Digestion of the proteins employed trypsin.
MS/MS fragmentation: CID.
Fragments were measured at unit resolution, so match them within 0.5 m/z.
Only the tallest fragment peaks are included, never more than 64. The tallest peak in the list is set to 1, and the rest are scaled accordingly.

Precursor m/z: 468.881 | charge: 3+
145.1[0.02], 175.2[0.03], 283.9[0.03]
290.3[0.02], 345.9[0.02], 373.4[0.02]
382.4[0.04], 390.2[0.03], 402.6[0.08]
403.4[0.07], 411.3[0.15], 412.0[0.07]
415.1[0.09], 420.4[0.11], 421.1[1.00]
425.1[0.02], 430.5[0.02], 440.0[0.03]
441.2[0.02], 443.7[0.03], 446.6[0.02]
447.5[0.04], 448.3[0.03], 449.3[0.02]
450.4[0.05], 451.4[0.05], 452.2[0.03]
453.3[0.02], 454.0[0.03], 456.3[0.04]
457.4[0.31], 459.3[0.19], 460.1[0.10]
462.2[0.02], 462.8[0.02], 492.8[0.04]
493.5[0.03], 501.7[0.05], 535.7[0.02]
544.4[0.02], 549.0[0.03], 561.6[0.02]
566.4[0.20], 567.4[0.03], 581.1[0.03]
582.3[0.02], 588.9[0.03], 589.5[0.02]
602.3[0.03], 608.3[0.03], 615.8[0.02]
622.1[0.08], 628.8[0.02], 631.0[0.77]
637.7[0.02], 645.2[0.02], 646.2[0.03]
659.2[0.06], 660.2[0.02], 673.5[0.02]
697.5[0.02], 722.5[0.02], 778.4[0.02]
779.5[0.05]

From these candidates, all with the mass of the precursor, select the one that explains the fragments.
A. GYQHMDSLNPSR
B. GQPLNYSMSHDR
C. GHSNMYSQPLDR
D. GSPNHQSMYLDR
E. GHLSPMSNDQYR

Option D, GSPNHQSMYLDR.

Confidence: 99%
Assignments:
421.1: y10^3+
631.0: y10^2+
566.4: y4
411.3: b8-H2O^2+
420.4: b8^2+
415.1: y10-H2O^3+
622.1: y10-H2O^2+
403.4: y3
175.2: y1
567.4: y4 M+1
697.5: y5
290.3: y2
145.1: b2